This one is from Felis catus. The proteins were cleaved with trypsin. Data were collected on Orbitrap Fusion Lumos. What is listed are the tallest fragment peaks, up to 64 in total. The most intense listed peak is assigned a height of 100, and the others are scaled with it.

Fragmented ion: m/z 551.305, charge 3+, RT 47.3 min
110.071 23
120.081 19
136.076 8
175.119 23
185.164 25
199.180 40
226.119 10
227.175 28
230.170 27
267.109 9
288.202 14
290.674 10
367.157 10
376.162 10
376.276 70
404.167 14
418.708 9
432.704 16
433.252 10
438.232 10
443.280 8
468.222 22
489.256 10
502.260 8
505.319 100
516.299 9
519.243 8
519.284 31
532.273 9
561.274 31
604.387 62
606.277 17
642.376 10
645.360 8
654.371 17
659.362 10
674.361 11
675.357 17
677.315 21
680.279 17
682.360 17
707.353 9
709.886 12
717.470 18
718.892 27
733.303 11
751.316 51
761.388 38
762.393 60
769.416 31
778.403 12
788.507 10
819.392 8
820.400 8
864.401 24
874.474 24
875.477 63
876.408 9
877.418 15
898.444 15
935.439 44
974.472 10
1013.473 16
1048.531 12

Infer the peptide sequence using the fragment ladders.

At charge 3+, a precursor m/z of 551.305 gives a neutral mass of 1650.893 Da.

For the y series, read from the C-terminus and start from water plus a proton (19.018):
y1 376.276: +357.258 = K(+229.16)
y2 505.319: +129.043 = E
y3 604.387: +99.068 = V
y4 717.470: +113.083 = L/I
y5 788.507: +71.037 = A
What is left from the last y ion to MH+: 863.39 = a stretch of undetermined residues

b ladder from the N-terminus, baseline proton = 1.007:
b2 267.109: +266.102 = a gap, perhaps E + H
b3 404.167: +137.058 = H
b5 680.279: +276.112 = a gap, perhaps E + F
b6 751.316: +71.037 = A
b7 864.401: +113.085 = L/I
b8 935.439: +71.038 = A
b9 1048.531: +113.092 = L/I
From the last b ion up to MH+ less water: 585.36 = a stretch of undetermined residues

Sequence with mass gaps: [gap 266.102]H[gap 276.112]ALALVEK[TMT6plex]. Any L could be I.

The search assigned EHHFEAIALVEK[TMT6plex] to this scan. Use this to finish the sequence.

266.102: EH, 266.102 by calculation
276.112: FE, 276.111 by calculation
The peptide's calculated mass is 1650.893 Da.

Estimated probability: 99%
Fragment assignments: 376.28: y1; 505.32: y2; 604.39: y3; 717.47: y4; 788.51: y5; 267.11: b2; 404.17: b3; 680.28: b5; 751.32: b6; 376.16: b6 2+; 864.40: b7; 432.70: b7 2+; 935.44: b8; 468.22: b8 2+; 1048.53: b9; 733.30: b6-H2O; 367.16: b6-H2O 2+; 110.07: immonium H; 120.08: immonium F; 230.17: intact tag